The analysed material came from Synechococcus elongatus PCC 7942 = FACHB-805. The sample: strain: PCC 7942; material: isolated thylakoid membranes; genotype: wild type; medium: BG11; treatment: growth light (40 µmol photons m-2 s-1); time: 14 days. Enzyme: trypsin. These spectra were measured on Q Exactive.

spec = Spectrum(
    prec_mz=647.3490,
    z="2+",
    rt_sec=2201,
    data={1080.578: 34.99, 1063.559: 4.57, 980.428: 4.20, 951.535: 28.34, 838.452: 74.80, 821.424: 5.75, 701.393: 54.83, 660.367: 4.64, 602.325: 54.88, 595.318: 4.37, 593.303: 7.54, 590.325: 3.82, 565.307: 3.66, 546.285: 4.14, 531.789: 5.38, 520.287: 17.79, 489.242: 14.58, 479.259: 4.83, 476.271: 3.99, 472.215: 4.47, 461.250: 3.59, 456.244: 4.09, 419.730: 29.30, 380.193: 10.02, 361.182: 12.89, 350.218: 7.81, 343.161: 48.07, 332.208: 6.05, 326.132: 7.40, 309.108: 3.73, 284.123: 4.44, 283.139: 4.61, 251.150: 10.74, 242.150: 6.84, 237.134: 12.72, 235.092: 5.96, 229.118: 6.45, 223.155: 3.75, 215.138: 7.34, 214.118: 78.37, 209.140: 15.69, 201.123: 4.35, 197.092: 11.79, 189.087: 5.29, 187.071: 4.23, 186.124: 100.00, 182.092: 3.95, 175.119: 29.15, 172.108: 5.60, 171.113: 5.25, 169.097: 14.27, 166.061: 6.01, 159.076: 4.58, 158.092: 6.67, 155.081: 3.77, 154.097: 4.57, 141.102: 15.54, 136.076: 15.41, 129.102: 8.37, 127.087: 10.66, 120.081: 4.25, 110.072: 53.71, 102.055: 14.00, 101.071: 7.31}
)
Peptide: NVEIHVLQGER
Confidence: 99%
Modified residues: none; Formula: C55H92N18O18; Precursor error: -0.2 ppm; Explained intensity: 82%; Cleavages seen: 9 of 10; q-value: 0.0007; Termini: one end was not made by the enzyme; Order not fixed by the main ion series: G9-E10
Fragment assignments: a2 at 186.124, b2 at 214.118, y7 at 838.452, y5 at 602.325, y6 at 701.393, imm(H) at 110.072, b3 at 343.161, y9 at 1080.578, y7²⁺ at 419.730, y1 at 175.119, y8 at 951.535, internal-HV-CO at 209.140, y4 at 489.242, imm(E) at 102.055, y3 at 361.182, internal-HV at 237.134, b2-NH3 at 197.092, internal-IH at 251.150, internal-EIH at 380.193, internal-IHV at 350.218, b5 at 593.303, b3-NH3 at 326.132, imm(Q) at 101.071, internal-LQ at 242.150, y1-NH3 at 158.092, internal-VE at 229.118, y7-NH3 at 821.424, y9-H2O²⁺ at 531.789, internal-VEIH at 479.259, internal-GE-CO at 159.076, y9-NH3 at 1063.559, y4-NH3 at 472.215, internal-VE-CO at 201.123, internal-GE at 187.071, b4 at 456.244, y8²⁺ at 476.271, y10²⁺ at 590.325, internal-IH-CO at 223.155, a5 at 565.307